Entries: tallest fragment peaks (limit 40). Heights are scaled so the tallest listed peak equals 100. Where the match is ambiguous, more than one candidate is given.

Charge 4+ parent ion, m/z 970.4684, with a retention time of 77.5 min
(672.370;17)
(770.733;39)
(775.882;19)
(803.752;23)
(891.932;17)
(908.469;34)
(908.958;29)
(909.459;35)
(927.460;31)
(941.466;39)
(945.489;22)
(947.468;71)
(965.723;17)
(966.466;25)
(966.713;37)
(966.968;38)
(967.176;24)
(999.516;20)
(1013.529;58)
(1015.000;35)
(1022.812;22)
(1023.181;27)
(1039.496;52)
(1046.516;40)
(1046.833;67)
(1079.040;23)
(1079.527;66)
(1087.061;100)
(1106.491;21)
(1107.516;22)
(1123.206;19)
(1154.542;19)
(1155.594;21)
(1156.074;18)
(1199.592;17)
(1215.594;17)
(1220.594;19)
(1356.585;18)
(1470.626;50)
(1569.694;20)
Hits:
  MARSSPYPTDVARVVNAPIFHVNSDDPEAVMYVCK [0.90]
Modifications: none; Chemical formula: C170H264N46O52S3; Calculated mass: 3877.8590 Da; Mass error: -3.7 ppm; Species: Mus musculus
Fragment matches:
b21^3: 770.733
b22^3: 803.752
b17^2: 908.469
b26^3: 947.468
b19^2: 1013.529
b28^3: 1022.812
y9: 1039.496
b29^3: 1046.516
b30^3: 1079.527
b20^2: 1087.061
b10: 1106.491
b31^3: 1123.206
y10: 1154.542
b21^2: 1155.594
y22-NH3^2: 1215.594
y12: 1356.585
y13: 1470.626
y14: 1569.694

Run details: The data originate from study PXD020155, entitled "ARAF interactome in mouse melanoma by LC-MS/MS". The origin of the sample is Mus musculus. The sample: strain: NRAS-mutated mouse melanoma cells; material: cultured melanoma cells; medium: HAM F-12 with 10% fetal bovine serum; extract: anti-ARAF immunoprecipitation, on-bead tryptic digest. enzyme=trypsin. Instrument used: Q Exactive HF-X. Fragmentation used: HCD.